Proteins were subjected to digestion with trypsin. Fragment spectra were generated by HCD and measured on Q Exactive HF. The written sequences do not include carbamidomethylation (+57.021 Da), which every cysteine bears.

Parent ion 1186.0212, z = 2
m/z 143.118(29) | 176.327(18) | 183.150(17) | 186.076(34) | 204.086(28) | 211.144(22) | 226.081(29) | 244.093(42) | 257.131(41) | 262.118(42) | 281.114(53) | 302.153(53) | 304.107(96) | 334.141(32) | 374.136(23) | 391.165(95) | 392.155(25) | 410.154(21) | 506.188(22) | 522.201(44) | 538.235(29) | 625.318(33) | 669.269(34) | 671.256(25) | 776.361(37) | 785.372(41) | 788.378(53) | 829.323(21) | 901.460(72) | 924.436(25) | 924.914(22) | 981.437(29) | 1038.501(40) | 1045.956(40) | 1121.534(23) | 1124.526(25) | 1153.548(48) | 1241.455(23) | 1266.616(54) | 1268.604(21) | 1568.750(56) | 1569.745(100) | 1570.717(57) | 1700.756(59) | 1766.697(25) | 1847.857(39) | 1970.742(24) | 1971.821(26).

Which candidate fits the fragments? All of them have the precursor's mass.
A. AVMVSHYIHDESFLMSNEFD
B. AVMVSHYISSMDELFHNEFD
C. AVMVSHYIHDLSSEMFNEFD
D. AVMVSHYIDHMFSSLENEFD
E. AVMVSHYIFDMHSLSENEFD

Final answer: C, AVMVSHYIHDLSSEMFNEFD. b and y ions that find a matching peak: 12 for A, 10 for B, 17 for C, 11 for D and 10 for E.

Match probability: 0.99
Ions assigned:
143.118	a2
226.081	int NE-H2O
244.093	int NE
262.118	int FN
281.114	y2
302.153	b3
410.154	y3
506.188	y4-H2O
522.201	int EMFN
625.318	b6
671.256	y5
776.361	b14-H2O++
785.372	b14++
788.378	b7
901.460	b8
924.436	b16++
981.437	b17++
1038.501	b9
1045.956	b18++
1153.548	b10
1266.616	b11
1569.745	b14
1700.756	b15
1847.857	b16